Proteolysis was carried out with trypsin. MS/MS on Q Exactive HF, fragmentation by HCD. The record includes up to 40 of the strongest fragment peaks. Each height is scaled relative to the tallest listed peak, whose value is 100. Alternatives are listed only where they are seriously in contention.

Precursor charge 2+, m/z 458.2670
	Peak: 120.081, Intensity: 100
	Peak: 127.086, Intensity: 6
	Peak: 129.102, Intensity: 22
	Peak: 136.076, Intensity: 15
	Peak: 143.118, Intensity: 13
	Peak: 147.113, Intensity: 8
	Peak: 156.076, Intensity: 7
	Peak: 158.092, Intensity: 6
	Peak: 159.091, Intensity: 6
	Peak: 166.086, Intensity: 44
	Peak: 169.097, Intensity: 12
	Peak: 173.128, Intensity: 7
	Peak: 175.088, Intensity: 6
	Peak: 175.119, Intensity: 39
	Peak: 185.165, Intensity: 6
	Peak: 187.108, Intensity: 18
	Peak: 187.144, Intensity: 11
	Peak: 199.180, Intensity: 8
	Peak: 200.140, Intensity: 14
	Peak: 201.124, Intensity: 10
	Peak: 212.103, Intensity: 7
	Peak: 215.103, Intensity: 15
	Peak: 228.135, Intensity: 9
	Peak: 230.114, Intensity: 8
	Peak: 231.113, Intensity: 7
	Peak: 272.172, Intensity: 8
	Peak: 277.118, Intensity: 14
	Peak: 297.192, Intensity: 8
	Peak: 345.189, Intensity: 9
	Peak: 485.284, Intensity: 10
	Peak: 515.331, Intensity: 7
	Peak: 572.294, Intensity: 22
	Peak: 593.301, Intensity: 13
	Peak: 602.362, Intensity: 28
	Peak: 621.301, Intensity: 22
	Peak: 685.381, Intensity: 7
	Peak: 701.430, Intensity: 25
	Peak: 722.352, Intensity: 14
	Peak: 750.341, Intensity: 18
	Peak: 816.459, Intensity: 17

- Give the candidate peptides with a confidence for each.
  #1 VDVSQVIR - almost certain

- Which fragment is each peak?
  - 158.092: y1-NH3+
- 175.119: y1+
- 187.108: a2+
- 215.103: b2+
- 515.331: y4+
- 602.362: y5+
- 701.430: y6+
- 816.459: y7+

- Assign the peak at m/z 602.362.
  m/z: 602.362 | Ion: y5+ | Description: the last 5 residues (SQVIR), charge 1+

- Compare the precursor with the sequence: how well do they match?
  Theoretical m/z 458.2665; mass error +1.0 ppm.

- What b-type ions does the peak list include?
  b2.

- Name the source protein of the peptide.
  Glutathione hydrolase 1 proenzyme (Ggt1, Q60928), residues 335 to 342.